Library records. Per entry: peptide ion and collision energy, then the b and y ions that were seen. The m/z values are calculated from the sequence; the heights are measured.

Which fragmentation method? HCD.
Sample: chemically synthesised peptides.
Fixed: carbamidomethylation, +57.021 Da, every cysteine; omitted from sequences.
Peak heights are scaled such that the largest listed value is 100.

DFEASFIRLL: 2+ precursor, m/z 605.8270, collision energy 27
132.102	6	y1
245.186	13	y2
263.103	100	b2
331.223	2	y5++
374.739	3	y6++
392.145	81	b3
401.287	44	y3
463.182	25	b4
483.738	12	b8++
514.371	42	y4
540.280	1	b9++
548.313	1	y9++
550.214	8	b5
661.440	39	y5
697.283	2	b6
748.472	83	y6
810.367	2	b7
819.509	76	y7
948.551	44	y8
966.468	8	b8
1079.552	3	b9

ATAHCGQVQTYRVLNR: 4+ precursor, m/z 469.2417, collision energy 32
173.092	14	b2
175.119	14	y1
289.162	3	y2
299.624	1	b6++
363.653	6	b7++
381.188	4	b4
402.246	5	y3
410.743	8	y6++
461.267	50	y7++
501.314	6	y4
525.296	100	y8++
541.219	3	b5
544.279	60	y13+++
567.958	23	y14+++
574.830	57	y9++
598.240	5	b6
601.641	24	y15+++
638.860	7	y10++
667.370	38	y11++
726.299	23	b7
747.386	86	y12++
815.915	6	y13++
825.367	3	b8

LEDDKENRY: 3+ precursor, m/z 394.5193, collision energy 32
182.081	3	y1
243.134	4	b2
338.182	5	y2
355.185	22	y5++
412.698	35	y6++
452.225	57	y3
470.212	19	y7++
534.733	11	y8++
581.268	100	y4
709.363	22	y5
824.390	15	y6
939.417	4	y7

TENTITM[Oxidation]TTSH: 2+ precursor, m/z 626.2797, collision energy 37
156.077	75	y1
231.098	100	b2
243.109	58	y2
344.156	34	y3
345.140	24	b3
347.147	4	y6++
445.204	56	y4
446.188	20	b4
511.235	2	y9++
592.240	26	y5
693.287	99	y6
806.371	26	y7
907.419	14	y8
908.403	4	b8
1021.462	15	y9

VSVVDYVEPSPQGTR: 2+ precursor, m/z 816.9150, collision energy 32
175.119	4	y1
187.108	12	b2
286.176	12	b3
333.188	3	y3
385.245	4	b4
500.271	4	b5
558.299	8	y5
645.331	9	y6
663.335	4	b6
742.384	100	y7
871.427	50	y8
970.495	37	y9
1133.559	27	y10
1248.585	39	y11
1347.654	16	y12
1446.722	1	y13

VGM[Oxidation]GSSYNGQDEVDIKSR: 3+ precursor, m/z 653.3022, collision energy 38
157.097	19	b2
175.119	27	y1
252.169	8	y4++
262.151	53	y2
304.133	10	b3
309.682	8	y5++
359.216	14	y6++
390.246	56	y3
481.251	2	y8++
503.330	87	y4
535.218	9	b6
573.791	12	y10++
618.357	100	y5
630.813	16	y11++
712.344	3	y12++
717.425	54	y6
755.860	3	y13++
827.887	3	y15++
846.468	55	y7
961.495	79	y8
1089.553	10	y9
1146.575	48	y10
1260.618	24	y11

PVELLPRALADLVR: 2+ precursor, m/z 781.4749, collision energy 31
175.119	50	y1
197.128	15	b2
326.171	15	b3
387.271	100	y3
439.255	27	b4
505.809	8	y9++
552.339	12	b5
588.343	8	b11++
618.893	31	y11++
757.457	8	y7
1010.611	8	y9
1175.678	81	b11
1288.762	8	b12
1387.831	15	b13

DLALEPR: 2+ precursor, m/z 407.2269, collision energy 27
175.119	2	y1
229.118	38	b2
272.172	35	y2
293.171	1	y5++
300.155	11	b3
401.214	13	y3
514.298	38	y4
585.336	100	y5

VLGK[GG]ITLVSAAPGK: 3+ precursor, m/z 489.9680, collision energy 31
147.113	5	y1
204.134	6	y2
213.160	17	b2
265.650	4	y6++
301.187	100	y3
315.184	4	y7++
363.729	2	b6++
372.224	23	y4
420.271	2	b7++
443.261	18	y5
512.319	5	b4
513.321	2	b9++
530.293	83	y6
599.861	2	y11++
625.403	7	b5
628.372	9	y12++
629.362	36	y7
684.914	3	y13++
726.451	18	b6
742.446	10	y8
839.535	23	b7
843.493	18	y9
938.603	2	b8
956.578	11	y10

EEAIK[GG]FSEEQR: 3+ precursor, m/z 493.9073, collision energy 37
175.119	20	y1
259.092	11	b2
303.178	42	y2
330.130	6	b3
432.220	34	y3
519.254	6	y7++
561.263	40	y4
648.295	100	y5
795.363	65	y6
1037.501	10	y7

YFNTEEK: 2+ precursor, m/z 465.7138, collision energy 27
147.113	4	y1
276.155	12	y2
311.139	16	b2
384.182	2	y6++
405.198	4	y3
425.182	2	b3
506.246	13	y4
620.289	100	y5
767.357	56	y6

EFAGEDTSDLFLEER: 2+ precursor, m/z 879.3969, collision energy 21
175.119	14	y1
277.118	39	b2
304.162	39	y2
348.155	25	b3
405.177	9	b4
433.204	65	y3
534.219	27	b5
546.288	71	y4
649.246	16	b6
677.312	5	y11++
693.357	71	y5
705.823	16	y12++
741.341	100	y13++
750.294	15	b7
806.441	26	y6
814.876	12	y14++
837.326	5	b8
921.468	35	y7
952.353	9	b9
1008.500	65	y8
1065.437	15	b10
1109.547	52	y9
1212.505	11	b11
1224.574	93	y10
1325.590	10	b12
1353.617	20	y11
1410.638	59	y12
1454.632	5	b13
1481.675	31	y13
1583.675	2	b14
1628.744	2	y14

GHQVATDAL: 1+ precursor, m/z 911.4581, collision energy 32
195.088	45	b2
323.146	100	b3
422.215	45	b4
493.252	28	b5
594.299	6	b6
709.326	14	b7
780.363	11	b8

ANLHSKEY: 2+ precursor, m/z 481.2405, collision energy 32
182.081	81	y1
186.087	100	b2
299.171	8	b3
311.124	7	y2
332.158	31	y5++
388.701	20	y6++
390.704	15	b7++
436.230	21	b4
439.219	22	y3
445.722	14	y7++
523.262	20	b5
526.251	42	y4
651.357	11	b6
663.310	61	y5
776.394	17	y6
780.400	12	b7